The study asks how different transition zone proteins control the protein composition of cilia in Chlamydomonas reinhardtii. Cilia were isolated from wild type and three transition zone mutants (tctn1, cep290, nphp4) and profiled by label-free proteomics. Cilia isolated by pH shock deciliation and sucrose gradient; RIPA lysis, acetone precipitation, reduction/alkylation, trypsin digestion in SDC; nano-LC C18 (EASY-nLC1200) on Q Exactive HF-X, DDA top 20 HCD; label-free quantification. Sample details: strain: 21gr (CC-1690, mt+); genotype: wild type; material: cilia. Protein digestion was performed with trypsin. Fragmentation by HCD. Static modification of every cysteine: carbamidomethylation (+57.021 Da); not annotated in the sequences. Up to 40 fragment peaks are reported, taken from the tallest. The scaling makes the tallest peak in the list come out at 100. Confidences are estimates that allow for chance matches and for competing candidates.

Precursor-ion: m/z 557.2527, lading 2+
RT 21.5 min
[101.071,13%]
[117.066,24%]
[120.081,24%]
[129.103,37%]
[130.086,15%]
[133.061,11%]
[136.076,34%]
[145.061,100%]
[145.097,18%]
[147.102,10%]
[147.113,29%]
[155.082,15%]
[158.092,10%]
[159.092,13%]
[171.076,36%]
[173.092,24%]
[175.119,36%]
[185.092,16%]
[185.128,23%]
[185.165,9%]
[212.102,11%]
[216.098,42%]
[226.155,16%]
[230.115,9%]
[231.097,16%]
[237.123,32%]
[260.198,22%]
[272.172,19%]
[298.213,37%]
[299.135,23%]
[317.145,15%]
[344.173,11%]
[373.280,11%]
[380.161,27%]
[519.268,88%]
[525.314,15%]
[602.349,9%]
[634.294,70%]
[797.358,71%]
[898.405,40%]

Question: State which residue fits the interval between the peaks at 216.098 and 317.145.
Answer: The interval measures 101.047 and matches threonine (T), residue mass 101.048.

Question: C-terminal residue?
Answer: R, that is, arginine.

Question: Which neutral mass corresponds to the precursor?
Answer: 1112.491 Da, the result of (m/z minus 1.00728) times 2.

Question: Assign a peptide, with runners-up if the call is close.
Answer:
#1 SGATYDGTWR - 0.99

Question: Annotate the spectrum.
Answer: {"y1 +R": 175.119, "y4 +GTW": 519.268, "y5 +D": 634.294, "y6 +Y": 797.358, "y7 +T": 898.405, "b2 +SG": 145.061, "b3 +A": 216.098, "b4 +T": 317.145, "y1-NH3": 158.092, "y2-NH3": 344.173, "b4-H2O": 299.135, "a2": 117.066, "internal-AT-CO": 145.097, "internal-AT-H2O": 155.082, "internal-AT": 173.092, "internal-GAT-H2O": 212.102, "internal-GAT": 230.115, "immonium Y": 136.076, "immonium W": 159.092}

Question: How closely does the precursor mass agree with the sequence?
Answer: The error is +1.9 ppm relative to the theoretical m/z of 557.2516.

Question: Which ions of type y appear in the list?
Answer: y1, y4, y5, y6 and y7.

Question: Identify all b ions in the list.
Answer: b2, b3 and b4.